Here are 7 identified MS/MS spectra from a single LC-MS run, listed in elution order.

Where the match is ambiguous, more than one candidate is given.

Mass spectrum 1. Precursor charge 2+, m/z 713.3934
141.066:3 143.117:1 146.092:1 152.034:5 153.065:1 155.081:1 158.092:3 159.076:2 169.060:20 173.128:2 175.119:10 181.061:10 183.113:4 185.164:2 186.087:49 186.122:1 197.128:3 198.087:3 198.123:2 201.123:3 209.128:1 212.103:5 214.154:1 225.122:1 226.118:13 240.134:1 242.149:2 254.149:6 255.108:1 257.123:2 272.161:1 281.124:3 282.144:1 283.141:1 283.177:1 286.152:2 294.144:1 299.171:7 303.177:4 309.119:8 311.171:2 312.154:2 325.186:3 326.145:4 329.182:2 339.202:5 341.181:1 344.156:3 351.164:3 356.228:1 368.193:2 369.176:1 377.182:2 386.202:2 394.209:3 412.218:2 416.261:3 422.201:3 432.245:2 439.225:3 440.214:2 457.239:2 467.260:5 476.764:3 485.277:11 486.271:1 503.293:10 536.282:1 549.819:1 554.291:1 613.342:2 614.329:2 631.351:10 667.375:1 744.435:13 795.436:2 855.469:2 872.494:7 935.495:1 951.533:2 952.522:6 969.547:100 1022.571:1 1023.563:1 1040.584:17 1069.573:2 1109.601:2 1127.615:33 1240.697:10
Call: GQLSAPQLQSLQR
Probability: 0.99
Alternative assignments: none
Monoisotopic mass: 1424.7736 Da; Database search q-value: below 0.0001; Protein match: Otoancorin (OTOA, A0A3Q2HTJ4); Location: 1005-1017
Peak annotations: 141.07 [int SA-H2O] | 158.09 [a2] | 159.08 [int SA] | 169.06 [b2-NH3] | 173.13 [int LS-CO] | 175.12 [y1] | 183.11 [int LS-H2O] | 186.09 [b2] | 198.12 [int PQ-CO] | 201.12 [int LS] | 214.15 [int QL-CO] | 226.12 [int PQ] | 242.15 [int QL] | 254.15 [int LSA-H2O] | 272.16 [int LSA] | 282.14 [b3-NH3] | 286.15 [y2-NH3] | 299.17 [b3] | 303.18 [y2] | 311.17 [int QLS-H2O] | 329.18 [int QLS] | 339.20 [int PQL] | 368.19 [b4-H2O] | 369.18 [b4-NH3] | 386.20 [b4] | 416.26 [y3] | 439.23 [b5-H2O] | 440.21 [b5-NH3] | 457.24 [b5] | 467.26 [int PQLQ] | 476.76 [y8-NH3++] | 485.28 [y8++] | 486.27 [y4-NH3] | 503.29 [y4] | 536.28 [b6-H2O] | 554.29 [b6] | 613.34 [y5-H2O] | 614.33 [y5-NH3] | 631.35 [y5] | 667.38 [int PQLQSL] | 744.44 [y6] | 795.44 [b8] | 855.47 [y7-NH3] | 872.49 [y7] | 951.53 [y8-H2O] | 952.52 [y8-NH3] | 969.55 [y8] | 1022.57 [y9-H2O] | 1023.56 [y9-NH3] | 1040.58 [y9] | 1109.60 [y10-H2O] | 1127.62 [y10] | 1240.70 [y11]

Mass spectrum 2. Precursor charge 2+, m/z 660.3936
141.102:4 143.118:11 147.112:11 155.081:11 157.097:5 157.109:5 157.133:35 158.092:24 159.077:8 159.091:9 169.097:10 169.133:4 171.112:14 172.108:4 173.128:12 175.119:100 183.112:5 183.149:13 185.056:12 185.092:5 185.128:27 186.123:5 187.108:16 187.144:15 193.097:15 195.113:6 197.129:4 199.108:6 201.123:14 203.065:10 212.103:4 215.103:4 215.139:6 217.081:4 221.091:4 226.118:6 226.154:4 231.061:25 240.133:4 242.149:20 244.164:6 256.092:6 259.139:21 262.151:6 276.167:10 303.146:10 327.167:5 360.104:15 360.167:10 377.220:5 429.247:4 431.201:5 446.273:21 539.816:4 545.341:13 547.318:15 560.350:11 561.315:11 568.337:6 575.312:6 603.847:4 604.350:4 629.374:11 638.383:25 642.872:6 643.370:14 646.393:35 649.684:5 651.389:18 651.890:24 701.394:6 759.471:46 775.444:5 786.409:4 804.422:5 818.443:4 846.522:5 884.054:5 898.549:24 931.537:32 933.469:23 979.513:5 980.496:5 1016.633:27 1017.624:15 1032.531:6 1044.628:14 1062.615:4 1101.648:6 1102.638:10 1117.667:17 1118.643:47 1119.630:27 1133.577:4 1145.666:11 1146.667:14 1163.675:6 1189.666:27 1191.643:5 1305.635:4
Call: IAGYRLTVGLTR
Probability: 0.99
Alternative assignments: none
Monoisotopic mass: 1318.7721 Da; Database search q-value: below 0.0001; Protein match: Fibronectin (FN1, Q28377); Location: 1024-1035
Peak annotations: 143.12 [int GL-CO] | 157.10 [int VG] | 157.11 [y1-H2O] | 157.13 [a2] | 158.09 [y1-NH3] | 171.11 [int GL] | 173.13 [int TV-CO] | 175.12 [y1] | 183.11 [int TV-H2O] | 185.13 [b2] | 187.14 [int LT-CO] | 193.10 [int GY-CO] | 197.13 [int LT-H2O] | 201.12 [int TV] | 215.14 [int LT] | 221.09 [int GY] | 242.15 [b3] | 259.14 [y2-NH3] | 276.17 [y2] | 429.25 [y4-NH3] | 446.27 [y4] | 539.82 [y9++] | 545.34 [y5] | 561.32 [b5] | 568.34 [y10++] | 603.85 [y11++] | 604.35 [y11++ iso1] | 646.39 [y6] | 651.39 [prec-H2O++] | 651.89 [prec-H2O++ iso1] | 759.47 [y7] | 775.44 [b7] | 898.55 [y8-NH3] | 931.54 [b9] | 1044.63 [b10] | 1117.67 [a11] | 1118.64 [y10-NH3] | 1145.67 [b11] | 1146.67 [b11 iso1] | 1189.67 [y11-NH3]

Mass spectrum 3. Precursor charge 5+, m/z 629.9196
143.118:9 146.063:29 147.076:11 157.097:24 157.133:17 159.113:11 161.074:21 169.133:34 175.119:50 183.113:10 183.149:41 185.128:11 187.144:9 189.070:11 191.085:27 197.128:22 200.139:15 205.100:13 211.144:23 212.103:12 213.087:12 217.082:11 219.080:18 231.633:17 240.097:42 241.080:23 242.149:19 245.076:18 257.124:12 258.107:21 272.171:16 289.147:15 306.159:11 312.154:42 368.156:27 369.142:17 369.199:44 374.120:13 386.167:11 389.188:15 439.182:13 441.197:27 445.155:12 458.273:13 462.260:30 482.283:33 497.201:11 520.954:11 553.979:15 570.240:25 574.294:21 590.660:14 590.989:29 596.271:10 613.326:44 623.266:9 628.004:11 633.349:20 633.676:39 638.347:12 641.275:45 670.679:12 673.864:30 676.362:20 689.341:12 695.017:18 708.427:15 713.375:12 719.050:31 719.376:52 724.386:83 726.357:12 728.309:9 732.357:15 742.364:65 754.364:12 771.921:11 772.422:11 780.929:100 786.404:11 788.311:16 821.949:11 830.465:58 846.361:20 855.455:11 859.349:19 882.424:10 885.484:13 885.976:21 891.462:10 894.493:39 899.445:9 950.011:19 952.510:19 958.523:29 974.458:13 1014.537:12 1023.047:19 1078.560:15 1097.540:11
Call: GMEDKDGLKPIIDKPPEDSQPLEMLGHR
Probability: 0.90
Alternative assignments: none
Monoisotopic mass: 3144.5584 Da; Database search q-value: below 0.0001; Protein match: Inter-alpha-trypsin inhibitor heavy chain H1 (ITIH1, A0A9L0S1S1); Location: 612-639
Peak annotations: 161.07 [a2] | 175.12 [y1] | 189.07 [b2] | 369.20 [y3] | 482.28 [y4] | 613.33 [y5] | 689.34 [b19+++] | 742.36 [y6] | 846.36 [b8] | 855.46 [y7] | 952.51 [y8] | 974.46 [b9] | 1097.54 [b20++]

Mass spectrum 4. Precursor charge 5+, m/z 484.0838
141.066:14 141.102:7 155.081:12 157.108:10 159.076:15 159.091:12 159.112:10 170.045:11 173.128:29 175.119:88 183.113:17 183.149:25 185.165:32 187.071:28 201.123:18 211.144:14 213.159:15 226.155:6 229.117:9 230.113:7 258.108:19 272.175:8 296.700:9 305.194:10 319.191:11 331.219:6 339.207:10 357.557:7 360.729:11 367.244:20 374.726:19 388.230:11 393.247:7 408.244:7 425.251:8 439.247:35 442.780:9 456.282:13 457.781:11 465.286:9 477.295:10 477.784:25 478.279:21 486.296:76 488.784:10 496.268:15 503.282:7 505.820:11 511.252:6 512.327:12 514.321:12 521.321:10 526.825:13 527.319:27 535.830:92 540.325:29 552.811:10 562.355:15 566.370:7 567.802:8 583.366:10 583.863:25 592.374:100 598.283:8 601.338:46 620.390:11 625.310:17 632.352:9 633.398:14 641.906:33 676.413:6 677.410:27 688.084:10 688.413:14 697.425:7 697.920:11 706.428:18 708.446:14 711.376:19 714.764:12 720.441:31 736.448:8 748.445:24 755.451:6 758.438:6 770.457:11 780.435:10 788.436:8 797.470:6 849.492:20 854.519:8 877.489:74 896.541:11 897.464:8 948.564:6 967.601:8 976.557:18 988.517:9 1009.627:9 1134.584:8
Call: AGEPLRPGVGAEVLVSVGQRLRR
Probability: 0.99
Alternative assignments: none
Monoisotopic mass: 2415.3823 Da; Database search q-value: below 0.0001; Protein match: Thymidine phosphorylase (TYMP, A0A9L0T2D6); Location: 414-436
Peak annotations: 155.08 [int PG] | 157.11 [y1-H2O] | 159.08 [int GE-CO] | 175.12 [y1] | 183.15 [int PL-CO] | 185.17 [int VL-CO] | 187.07 [int GE] | 201.12 [int EV-CO] | 211.14 [int PL] | 213.16 [int VL] | 229.12 [int EV] | 230.11 [a3] | 258.11 [b3] | 331.22 [y2] | 357.56 [y9+++] | 367.24 [int PLR] | 393.25 [y6++] | 439.25 [b9++] | 442.78 [y7++] | 477.30 [y8-H2O++] | 477.78 [y8-NH3++] | 486.30 [y8++] | 503.28 [b11++] | 511.25 [int PGVGAE] | 521.32 [int PLRPG] | 526.83 [y9-H2O++] | 527.32 [y9-NH3++] | 535.83 [y9++] | 567.80 [b12++] | 583.37 [y10-H2O++] | 583.86 [y10-NH3++] | 592.37 [y10++] | 620.39 [int PLRPGV] | 633.40 [y11-NH3++] | 641.91 [y11++] | 688.08 [y19+++] | 688.41 [y19+++ iso1] | 697.43 [y12-H2O++] | 697.92 [y12-NH3++] | 706.43 [y12++] | 720.44 [y20+++] | 770.46 [y14++] | 849.49 [a9] | 877.49 [b9] | 988.52 [b11-NH3] | 1134.58 [b12]

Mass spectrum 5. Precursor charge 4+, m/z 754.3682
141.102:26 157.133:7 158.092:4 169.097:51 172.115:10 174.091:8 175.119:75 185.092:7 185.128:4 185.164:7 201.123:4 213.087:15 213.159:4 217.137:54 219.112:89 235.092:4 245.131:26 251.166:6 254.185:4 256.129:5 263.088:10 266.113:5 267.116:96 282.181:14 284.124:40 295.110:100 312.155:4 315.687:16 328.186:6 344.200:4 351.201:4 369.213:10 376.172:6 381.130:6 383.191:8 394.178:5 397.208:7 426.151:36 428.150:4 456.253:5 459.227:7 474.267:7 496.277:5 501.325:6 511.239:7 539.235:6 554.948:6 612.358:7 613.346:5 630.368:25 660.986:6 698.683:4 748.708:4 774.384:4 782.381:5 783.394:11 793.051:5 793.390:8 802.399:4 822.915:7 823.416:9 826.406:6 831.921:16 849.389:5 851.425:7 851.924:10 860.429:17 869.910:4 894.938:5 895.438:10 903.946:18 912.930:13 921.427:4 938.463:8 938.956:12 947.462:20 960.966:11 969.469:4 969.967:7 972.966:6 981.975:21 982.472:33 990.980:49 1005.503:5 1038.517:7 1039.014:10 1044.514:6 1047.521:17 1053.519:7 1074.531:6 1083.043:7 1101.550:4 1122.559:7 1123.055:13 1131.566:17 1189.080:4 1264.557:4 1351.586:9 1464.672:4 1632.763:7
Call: YMMIVDPAISSSGPPGSYRPYDEGLRR
Probability: 0.99
Alternative assignments: none
Monoisotopic mass: 3013.4426 Da; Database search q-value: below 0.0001; Protein match: Lysosomal alpha-glucosidase (GAA, F6W5W1); Location: 458-484
Peak annotations: 141.10 [int PA-CO] | 157.13 [int AI-CO] | 158.09 [y1-NH3] | 169.10 [int PA] | 175.12 [y1] | 185.09 [int DP-CO] | 185.13 [int AI] | 185.16 [int IV-CO] | 201.12 [int IS] | 213.09 [int DP] | 213.16 [int IV] | 217.14 [int MI-CO] | 235.09 [int MM-CO] | 245.13 [int MI] | 251.17 [y4++] | 263.09 [int MM] | 267.12 [a2] | 282.18 [int PAI] | 284.12 [int DPA] | 295.11 [b2] | 312.16 [int VDP] | 315.69 [y5++] | 328.19 [int IVD] | 344.20 [int MIV] | 369.21 [int PAIS] | 376.17 [int MMI] | 383.19 [int VDPA] | 397.21 [int DPAI] | 426.15 [b3] | 456.25 [int EGLR] | 459.23 [int MIVD] | 501.33 [y4] | 511.24 [a4] | 539.24 [b4] | 554.95 [y14+++] | 612.36 [y5-H2O] | 613.35 [y5-NH3] | 630.37 [y5] | 660.99 [y18+++] | 698.68 [y19+++] | 774.38 [y13-H2O++] | 783.39 [y13++] | 793.05 [y22+++] | 793.39 [y22+++ iso1] | 822.92 [y14-H2O++] | 823.42 [y14-H2O++ iso1] | 831.92 [y14++] | 851.43 [y15-H2O++] | 851.92 [y15-NH3++] | 860.43 [y15++] | 894.94 [y16-H2O++] | 895.44 [y16-NH3++] | 903.95 [y16++] | 921.43 [b8] | 938.46 [y17-H2O++] | 938.96 [y17-NH3++] | 947.46 [y17++] | 981.98 [y18-H2O++] | 982.47 [y18-NH3++] | 990.98 [y18++] | 1005.50 [y8] | 1038.52 [y19-H2O++] | 1039.01 [y19-NH3++] | 1047.52 [y19++] | 1074.53 [y20-NH3++] | 1083.04 [y20++] | 1122.56 [y21-H2O++] | 1123.06 [y21-NH3++] | 1131.57 [y21++] | 1189.08 [y22++]

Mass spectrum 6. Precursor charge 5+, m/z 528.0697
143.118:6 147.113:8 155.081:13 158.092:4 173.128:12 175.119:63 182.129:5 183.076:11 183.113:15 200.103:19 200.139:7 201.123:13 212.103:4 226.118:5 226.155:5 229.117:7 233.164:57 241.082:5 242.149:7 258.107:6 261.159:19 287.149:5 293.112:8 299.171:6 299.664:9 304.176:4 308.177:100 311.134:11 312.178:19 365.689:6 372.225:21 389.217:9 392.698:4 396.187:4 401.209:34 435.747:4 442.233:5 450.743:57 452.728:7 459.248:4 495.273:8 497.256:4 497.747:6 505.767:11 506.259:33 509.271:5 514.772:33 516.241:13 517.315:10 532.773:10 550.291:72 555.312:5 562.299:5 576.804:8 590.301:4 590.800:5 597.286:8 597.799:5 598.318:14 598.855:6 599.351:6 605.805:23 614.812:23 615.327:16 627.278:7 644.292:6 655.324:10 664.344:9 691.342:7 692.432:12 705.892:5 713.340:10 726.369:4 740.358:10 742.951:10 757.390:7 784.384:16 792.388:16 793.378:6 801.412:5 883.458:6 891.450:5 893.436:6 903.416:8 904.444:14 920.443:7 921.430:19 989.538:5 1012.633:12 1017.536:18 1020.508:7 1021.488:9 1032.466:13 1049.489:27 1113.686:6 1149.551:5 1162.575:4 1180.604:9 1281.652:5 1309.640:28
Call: FLQETERLYEVEAQVADFRHR
Probability: 0.99
Alternative assignments: none
Monoisotopic mass: 2635.3143 Da; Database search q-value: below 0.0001
Peak annotations: 158.09 [y1-NH3] | 175.12 [y1] | 200.10 [int AQ] | 201.12 [int EV-CO] | 229.12 [int EV] | 233.16 [a2] | 242.15 [int LQ] | 258.11 [int QE] | 261.16 [b2] | 293.11 [int YE] | 299.17 [int AQV] | 299.66 [y4-NH3++] | 304.18 [int FR] | 308.18 [y4++] | 312.18 [y2] | 365.69 [y5++] | 389.22 [b3] | 392.70 [y6-NH3++] | 401.21 [y6++] | 442.23 [y7-NH3++] | 450.74 [y7++] | 452.73 [b7++] | 505.77 [y8-H2O++] | 506.26 [y8-NH3++] | 509.27 [b8++] | 514.77 [y8++] | 516.24 [int ETER] | 550.29 [y9++] | 562.30 [int ERLY] | 590.80 [b9++] | 598.32 [y4-NH3] | 605.81 [y10-H2O++] | 614.81 [y10++] | 655.32 [b10++] | 664.34 [y11++] | 713.34 [y5-NH3] | 784.38 [y6-NH3] | 801.41 [y6] | 883.46 [y7-NH3] | 904.44 [b7] | 989.54 [a8] | 1017.54 [b8] | 1180.60 [b9] | 1281.65 [a10] | 1309.64 [b10]

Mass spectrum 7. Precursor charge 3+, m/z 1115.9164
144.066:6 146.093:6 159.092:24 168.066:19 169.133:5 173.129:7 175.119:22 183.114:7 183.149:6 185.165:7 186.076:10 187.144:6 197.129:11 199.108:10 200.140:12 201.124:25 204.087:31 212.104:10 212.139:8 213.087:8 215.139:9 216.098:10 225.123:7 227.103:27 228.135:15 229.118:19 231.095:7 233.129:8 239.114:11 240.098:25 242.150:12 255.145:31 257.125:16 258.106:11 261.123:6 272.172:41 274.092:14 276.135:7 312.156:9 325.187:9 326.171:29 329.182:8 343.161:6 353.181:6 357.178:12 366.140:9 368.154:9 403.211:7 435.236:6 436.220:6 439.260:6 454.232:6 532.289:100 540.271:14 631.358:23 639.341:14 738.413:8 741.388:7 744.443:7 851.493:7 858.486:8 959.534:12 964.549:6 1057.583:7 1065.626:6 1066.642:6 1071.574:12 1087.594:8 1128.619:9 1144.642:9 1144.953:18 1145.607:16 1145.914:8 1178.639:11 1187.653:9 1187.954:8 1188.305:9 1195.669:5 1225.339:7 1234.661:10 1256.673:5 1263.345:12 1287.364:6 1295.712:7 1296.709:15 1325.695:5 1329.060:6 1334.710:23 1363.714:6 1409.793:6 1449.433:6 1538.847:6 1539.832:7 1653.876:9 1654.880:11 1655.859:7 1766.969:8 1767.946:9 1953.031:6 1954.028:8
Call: VEQQLTPEVLQEWLDELTETLLVVHMPR
Probability: 0.90
Alternative assignments: none
Monoisotopic mass: 3344.7326 Da; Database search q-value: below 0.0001; Protein match: Antithrombin-III (SERPINC1, A0A9L0S3J2); Location: 389-416
Peak annotations: 159.09 [imm. W] | 175.12 [y1] | 201.12 [a2] | 229.12 [b2] | 255.15 [y2-NH3] | 272.17 [y2] | 326.17 [int PEV] | 329.18 [a3] | 357.18 [b3] | 403.21 [y3] | 540.27 [y4] | 639.34 [y5] | 738.41 [y6] | 851.49 [y7] | 1065.63 [y9] | 1295.71 [y11]

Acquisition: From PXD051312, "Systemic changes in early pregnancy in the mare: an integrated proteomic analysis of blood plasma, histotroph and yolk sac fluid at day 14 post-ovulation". In terms of species, the sample is from Equus caballus. The study examines systemic proteome changes in early equine pregnancy by comparing blood plasma from pregnant and non-pregnant Thoroughbred mares at day 14 after ovulation. Plasma results were aligned with proteomes of uterine fluid (histotroph) and conceptus yolk sac fluid from 14-day pregnant mares. Proteolytic enzyme: trypsin. Peptides were fragmented with HCD.